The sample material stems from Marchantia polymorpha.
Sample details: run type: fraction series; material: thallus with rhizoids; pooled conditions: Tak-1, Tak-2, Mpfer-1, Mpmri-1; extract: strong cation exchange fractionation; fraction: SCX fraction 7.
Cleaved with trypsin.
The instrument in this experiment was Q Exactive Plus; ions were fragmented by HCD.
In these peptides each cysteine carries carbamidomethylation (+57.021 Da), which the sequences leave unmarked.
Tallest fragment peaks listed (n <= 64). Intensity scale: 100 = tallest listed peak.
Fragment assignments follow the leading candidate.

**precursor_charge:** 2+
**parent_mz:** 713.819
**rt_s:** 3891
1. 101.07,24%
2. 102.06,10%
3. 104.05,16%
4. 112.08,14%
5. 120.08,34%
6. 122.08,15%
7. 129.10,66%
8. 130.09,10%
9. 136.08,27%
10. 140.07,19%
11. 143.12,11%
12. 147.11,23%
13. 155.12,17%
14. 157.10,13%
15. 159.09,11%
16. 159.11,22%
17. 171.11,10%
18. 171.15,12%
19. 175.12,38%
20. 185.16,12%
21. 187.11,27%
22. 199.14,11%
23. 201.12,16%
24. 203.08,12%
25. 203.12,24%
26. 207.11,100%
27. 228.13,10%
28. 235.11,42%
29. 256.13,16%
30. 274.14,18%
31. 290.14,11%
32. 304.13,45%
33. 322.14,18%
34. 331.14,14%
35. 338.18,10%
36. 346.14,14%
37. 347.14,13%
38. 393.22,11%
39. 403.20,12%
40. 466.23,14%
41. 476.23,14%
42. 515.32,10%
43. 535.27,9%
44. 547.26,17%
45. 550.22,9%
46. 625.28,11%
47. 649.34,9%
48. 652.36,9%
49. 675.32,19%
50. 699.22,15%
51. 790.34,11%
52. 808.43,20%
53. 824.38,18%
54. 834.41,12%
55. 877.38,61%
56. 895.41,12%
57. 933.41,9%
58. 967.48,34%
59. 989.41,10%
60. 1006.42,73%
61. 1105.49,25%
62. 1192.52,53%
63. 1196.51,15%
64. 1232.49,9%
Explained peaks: 175.12 [y1 +R], 290.14 [y2 +D], 476.23 [y3 +W], 547.26 [y4 +A], 675.32 [y5 +Q], 790.34 [y6 +D], 877.38 [y7 +S], 1006.42 [y8 +E], 1105.49 [y9 +V], 1192.52 [y10 +S], 235.11 [b2 +SF], 322.14 [b3 +S], 304.13 [b3-H2O], 403.20 [b4-H2O], 207.11 [a2], 159.11 [int. SV-CO], 187.11 [int. SV], 101.07 [immonium Q], 102.06 [immonium E], 120.08 [immonium F], 159.09 [immonium W]
Assignment: SFSVESDQAWDR
Confidence in the match: confident
Other candidates: -
Modified residues: none
Matched intensity: 50%
Backbone bonds with an ion: 10 of 11
Observed mass: 1425.623 Da
Residues the ladder does not order: S1-F2